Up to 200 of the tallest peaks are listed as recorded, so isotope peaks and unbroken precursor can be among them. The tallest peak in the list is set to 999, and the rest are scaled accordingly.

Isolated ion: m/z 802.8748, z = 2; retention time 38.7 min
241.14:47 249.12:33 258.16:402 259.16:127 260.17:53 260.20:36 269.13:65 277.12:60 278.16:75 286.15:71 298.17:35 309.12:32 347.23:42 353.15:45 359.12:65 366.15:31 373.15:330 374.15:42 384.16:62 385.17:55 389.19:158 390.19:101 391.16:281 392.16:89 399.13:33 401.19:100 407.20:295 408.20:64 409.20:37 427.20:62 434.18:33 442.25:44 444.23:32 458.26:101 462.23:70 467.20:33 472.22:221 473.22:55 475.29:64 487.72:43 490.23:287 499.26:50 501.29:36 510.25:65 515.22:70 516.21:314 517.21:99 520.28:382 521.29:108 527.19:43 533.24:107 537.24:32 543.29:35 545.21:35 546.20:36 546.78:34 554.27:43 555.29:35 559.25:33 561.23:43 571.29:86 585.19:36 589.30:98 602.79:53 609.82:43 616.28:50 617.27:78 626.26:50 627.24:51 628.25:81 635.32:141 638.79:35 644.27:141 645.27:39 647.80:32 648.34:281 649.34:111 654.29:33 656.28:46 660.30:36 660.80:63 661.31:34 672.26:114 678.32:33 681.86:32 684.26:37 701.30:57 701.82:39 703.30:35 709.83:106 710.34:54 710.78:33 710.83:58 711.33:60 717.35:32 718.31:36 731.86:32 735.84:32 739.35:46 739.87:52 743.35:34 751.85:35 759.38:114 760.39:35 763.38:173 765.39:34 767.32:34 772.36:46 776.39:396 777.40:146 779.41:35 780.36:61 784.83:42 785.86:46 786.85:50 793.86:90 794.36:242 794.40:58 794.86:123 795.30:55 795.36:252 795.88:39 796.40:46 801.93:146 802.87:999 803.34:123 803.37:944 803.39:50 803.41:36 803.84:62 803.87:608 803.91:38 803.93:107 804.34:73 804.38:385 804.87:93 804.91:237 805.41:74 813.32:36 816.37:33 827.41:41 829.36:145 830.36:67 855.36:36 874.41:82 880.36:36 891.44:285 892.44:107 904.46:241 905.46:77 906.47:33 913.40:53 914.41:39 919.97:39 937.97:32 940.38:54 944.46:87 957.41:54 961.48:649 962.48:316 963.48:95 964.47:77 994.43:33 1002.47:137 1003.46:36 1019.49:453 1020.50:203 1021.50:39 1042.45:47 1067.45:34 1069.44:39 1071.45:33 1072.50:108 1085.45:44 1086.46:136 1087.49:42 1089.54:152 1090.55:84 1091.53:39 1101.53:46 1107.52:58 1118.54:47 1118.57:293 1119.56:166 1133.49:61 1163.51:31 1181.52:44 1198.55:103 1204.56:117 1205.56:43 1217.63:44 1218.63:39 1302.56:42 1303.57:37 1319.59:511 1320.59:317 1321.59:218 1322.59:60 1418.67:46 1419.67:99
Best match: WVDDQGQQQIEMK, very high, 99%
Mods: none | Formula: C68H105N19O24S | Theoretical neutral mass: 1603.7301 Da | Precursor error: +3.1 ppm | Matched intensity: 49% | Backbone bonds with an ion: 11 of 12 | Neutral mass: 1603.735 Da
Fragment assignments: 278.16: y2 | 407.20: y3 | 520.28: y4 | 648.34: y5 | 776.39: y6 | 904.46: y7 | 961.48: y8 | 1089.54: y9 | 1204.56: y10 | 602.79: y10^2 | 1319.59: y11 | 660.30: y11^2 | 1418.67: y12 | 709.83: y12^2 | 286.15: b2 | 401.19: b3 | 516.21: b4 | 644.27: b5 | 701.30: b6 | 829.36: b7 | 957.41: b8 | 1085.45: b9 | 1198.55: b10 | 389.19: y3-18 | 759.38: y6-17 | 444.23: y7-17^2 | 944.46: y8-17 | 1072.50: y9-17 | 1302.56: y11-17 | 626.26: b5-18 | 627.24: b5-17 | 684.26: b6-17 | 940.38: b8-17 | 1067.45: b9-18 | 1181.52: b10-17 | 258.16: a2 | 616.28: a5 | 793.86: prec-18^2 | 794.36: prec-17^2 | 802.87: prec^2 | 359.12: int(DDQ) | 499.26: int(QQIE) | 259.16: a2 M+1 | 408.20: y3 M+1 | 517.21: b4 M+1 | 521.29: y4 M+1 | 645.27: b5 M+1 | 649.34: y5 M+1 | 710.34: y12^2 M+1 | 710.83: y12^2 M+2 | 711.33: y12^2 M+3 | 760.39: y6-17 M+1 | 794.86: prec-17^2 M+1 | 803.37: prec^2 M+1 | 830.36: b7 M+1 | 905.46: y7 M+1 | 906.47: y7 M+2 | 962.48: y8 M+1 | 963.48: y8 M+2 | 1090.55: y9 M+1 | 1205.56: y10 M+1 | 1303.57: y11-17 M+1 | 1320.59: y11 M+1 | 1321.59: y11 M+2 | 1322.59: y11 M+3

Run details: Sample: Adineta vaga. The sample: material: whole animal soluble protein extract. The enzyme used for digestion was trypsin. The measurements were made on timsTOF Pro.